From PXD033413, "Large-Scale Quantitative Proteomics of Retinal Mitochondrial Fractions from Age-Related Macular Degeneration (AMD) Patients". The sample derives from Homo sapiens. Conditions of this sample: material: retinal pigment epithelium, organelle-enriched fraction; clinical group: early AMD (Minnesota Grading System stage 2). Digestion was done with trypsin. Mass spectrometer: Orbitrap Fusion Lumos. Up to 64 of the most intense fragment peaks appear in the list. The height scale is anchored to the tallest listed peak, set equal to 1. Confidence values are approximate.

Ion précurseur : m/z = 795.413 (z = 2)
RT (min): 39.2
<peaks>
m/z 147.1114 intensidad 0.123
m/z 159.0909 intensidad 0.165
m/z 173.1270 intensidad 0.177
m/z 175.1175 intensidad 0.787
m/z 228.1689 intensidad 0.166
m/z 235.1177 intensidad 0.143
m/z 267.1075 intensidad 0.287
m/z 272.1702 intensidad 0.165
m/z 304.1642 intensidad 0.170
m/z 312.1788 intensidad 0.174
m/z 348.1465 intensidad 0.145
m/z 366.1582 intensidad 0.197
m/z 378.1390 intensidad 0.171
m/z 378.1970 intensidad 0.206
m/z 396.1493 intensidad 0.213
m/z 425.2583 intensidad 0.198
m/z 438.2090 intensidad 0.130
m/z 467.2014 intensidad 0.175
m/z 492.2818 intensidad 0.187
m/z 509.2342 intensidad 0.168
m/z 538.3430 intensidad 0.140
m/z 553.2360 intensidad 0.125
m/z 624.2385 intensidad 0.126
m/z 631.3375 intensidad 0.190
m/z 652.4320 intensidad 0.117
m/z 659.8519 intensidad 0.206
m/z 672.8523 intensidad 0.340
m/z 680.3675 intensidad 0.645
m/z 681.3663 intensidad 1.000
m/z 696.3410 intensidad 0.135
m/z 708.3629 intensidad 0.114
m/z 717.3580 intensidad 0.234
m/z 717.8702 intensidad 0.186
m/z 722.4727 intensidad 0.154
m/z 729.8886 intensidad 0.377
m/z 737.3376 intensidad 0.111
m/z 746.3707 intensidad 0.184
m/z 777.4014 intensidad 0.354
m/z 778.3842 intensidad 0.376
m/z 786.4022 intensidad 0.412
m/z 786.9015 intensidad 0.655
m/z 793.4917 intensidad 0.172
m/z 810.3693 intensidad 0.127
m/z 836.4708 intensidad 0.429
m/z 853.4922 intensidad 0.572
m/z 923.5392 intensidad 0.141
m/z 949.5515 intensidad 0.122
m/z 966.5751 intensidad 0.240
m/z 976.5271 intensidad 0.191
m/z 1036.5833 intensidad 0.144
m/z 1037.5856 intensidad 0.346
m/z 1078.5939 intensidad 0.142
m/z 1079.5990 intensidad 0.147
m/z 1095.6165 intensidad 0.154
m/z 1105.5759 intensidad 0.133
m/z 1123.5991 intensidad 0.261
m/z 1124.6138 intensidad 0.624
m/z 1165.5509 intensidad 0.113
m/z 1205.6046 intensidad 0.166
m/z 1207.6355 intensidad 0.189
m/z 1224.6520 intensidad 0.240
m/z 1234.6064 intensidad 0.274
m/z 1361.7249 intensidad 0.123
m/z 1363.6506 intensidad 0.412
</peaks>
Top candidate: MPHEELPSLQRPR
Chance of being right: 99%
Other contenders: none found
PTMs: none; Molecular formula: C68H112N22O20S; Calculated mass: 1588.8144 Da; Explained intensity: 49%; Backbone bonds with an ion: 8 of 12; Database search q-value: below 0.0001; From protein: Ras GTPase-activating-like protein IQGAP2 (IQGAP2, Q13576); Protein positions: 1-13; Neutral mass: 1588.811 Da; Residues whose order the peaks leave open: P7-R11
Assignments: 175.1175 [y1], 235.1177 [internal PH], 267.1075 [internal HE], 272.1702 [y2], 348.1465 [b3-H2O], 366.1582 [b3], 378.1390 [internal HEE-H2O], 396.1493 [internal HEE], 509.2342 [internal HEEL], 624.2385 [b5], 672.8523 [y11-NH3²⁺], 681.3663 [y11²⁺], 708.3629 [b12²⁺], 729.8886 [y12²⁺], 786.4022 [precursor-H2O²⁺], 786.9015 [precursor-NH3²⁺], 836.4708 [y7-NH3], 853.4922 [y7], 949.5515 [y8-NH3], 966.5751 [y8], 1078.5939 [y9-NH3], 1079.5990 [y9-NH3 M+1], 1095.6165 [y9], 1207.6355 [y10-NH3], 1224.6520 [y10], 1361.7249 [y11]